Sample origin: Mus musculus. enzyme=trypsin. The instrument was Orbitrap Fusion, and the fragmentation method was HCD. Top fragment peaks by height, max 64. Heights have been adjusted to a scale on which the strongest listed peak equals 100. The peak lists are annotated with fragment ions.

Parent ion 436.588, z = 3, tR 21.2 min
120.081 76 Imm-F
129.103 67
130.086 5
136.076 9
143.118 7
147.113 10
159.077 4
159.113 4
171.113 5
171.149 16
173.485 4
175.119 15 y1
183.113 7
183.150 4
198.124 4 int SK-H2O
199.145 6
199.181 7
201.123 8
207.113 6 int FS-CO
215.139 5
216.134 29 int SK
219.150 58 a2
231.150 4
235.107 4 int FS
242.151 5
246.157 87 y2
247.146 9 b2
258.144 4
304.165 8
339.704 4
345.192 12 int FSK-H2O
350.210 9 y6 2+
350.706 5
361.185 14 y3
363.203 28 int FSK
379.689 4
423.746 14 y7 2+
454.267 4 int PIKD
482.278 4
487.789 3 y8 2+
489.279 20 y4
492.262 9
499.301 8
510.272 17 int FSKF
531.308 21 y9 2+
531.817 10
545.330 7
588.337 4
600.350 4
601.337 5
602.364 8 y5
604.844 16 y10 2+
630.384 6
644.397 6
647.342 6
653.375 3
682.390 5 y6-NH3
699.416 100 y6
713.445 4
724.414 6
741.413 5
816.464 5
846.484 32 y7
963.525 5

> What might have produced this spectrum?
1. VFSKFPIKDAR (confidence 99%)